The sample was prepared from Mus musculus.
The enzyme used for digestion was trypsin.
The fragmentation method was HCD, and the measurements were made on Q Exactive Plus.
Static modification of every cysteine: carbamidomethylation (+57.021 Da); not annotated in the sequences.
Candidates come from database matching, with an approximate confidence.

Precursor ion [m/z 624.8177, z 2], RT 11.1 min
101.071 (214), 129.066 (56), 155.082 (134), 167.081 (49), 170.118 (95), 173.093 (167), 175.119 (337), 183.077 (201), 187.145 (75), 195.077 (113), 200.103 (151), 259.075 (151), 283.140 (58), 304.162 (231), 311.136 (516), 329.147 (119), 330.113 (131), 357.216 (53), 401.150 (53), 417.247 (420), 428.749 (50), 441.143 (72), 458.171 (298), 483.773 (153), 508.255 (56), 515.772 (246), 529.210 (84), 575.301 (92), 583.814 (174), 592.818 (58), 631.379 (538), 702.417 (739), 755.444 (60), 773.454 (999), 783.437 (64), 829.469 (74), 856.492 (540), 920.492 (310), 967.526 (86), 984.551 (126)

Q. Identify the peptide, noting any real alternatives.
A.
1. EAQM(+15.99)AAK(+86.04)LER, good, 90%

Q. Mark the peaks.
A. 101.07 Imm-Q, 173.09 a2, 175.12 y1, 183.08 b2-H2O, 200.10 int AQ, 304.16 y2, 311.14 b3-H2O, 329.15 b3, 357.22 int AAK(+86.04), 417.25 y3, 458.17 b4-H2O, 515.77 y8-H2O^2, 529.21 b5-H2O, 592.82 parent-CH4SO^2, 631.38 y4, 702.42 y5, 755.44 y6-H2O, 773.45 y6, 856.49 y7-CH4SO, 920.49 y7, 984.55 y8-CH4SO

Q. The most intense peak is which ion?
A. m/z 773.454 is labelled y6, which refers to the last 6 residues (AAKLER), charge 1+.